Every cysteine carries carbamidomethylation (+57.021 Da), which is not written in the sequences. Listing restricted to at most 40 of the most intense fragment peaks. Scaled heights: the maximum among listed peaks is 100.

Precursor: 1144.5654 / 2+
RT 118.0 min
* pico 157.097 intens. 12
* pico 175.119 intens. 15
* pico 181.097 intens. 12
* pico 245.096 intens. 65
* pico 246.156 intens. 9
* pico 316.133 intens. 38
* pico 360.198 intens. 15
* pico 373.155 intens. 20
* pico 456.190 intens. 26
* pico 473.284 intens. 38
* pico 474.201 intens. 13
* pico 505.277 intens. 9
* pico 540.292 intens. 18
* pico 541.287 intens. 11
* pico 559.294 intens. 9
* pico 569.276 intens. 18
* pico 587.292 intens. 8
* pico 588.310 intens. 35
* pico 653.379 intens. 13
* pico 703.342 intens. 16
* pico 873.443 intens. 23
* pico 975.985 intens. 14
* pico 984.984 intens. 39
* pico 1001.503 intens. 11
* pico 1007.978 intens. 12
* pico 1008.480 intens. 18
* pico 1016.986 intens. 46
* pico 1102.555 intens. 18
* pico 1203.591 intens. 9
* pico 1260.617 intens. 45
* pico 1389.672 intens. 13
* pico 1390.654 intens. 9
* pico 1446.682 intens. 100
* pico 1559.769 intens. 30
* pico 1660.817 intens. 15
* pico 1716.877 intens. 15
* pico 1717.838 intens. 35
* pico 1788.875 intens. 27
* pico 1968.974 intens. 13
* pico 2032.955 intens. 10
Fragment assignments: 157.097: b2 | 175.119: y1 | 245.096: PM(+15.99) internal | 246.156: y2 | 316.133: PM(+15.99)A internal | 360.198: y3 | 373.155: PM(+15.99)AG internal | 473.284: y4 | 474.201: PM(+15.99)AGT internal | 588.310: y5 | 703.342: y6 | 873.443: y8 | 984.984: y20-CH4SO^2+ | 1001.503: y9 | 1007.978: y20-H2O^2+ | 1008.480: y20-NH3^2+ | 1016.986: y20^2+ | 1102.555: y10 | 1203.591: y11 | 1260.617: y12 | 1389.672: y13 | 1446.682: y14 | 1559.769: y15 | 1660.817: y16 | 1717.838: y17 | 1788.875: y18 | 1968.974: y20-CH4SO | 2032.955: y20
Match: GVVPM(+15.99)AGTIGEGTTQGLDDLNAR
ID confidence: near certain
Precursor mass error: +2.1 ppm
Share of listed intensity explained: 82%
Species: Caenorhabditis elegans
Residues the ladder does not order: G1-V2, P4-M5, G16-L17

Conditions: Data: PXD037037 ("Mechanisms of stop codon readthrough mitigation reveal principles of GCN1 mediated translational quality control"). Species in the dataset: Caenorhabditis elegans and Homo sapiens. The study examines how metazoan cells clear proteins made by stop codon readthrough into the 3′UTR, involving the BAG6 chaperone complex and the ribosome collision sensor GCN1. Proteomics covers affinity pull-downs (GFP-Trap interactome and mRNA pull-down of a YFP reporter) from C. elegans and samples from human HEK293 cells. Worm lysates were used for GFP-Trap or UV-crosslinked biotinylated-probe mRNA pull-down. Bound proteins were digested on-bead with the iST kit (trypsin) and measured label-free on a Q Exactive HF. Enzyme: trypsin. For these measurements the instrument was Q Exactive HF and fragmentation was done by HCD.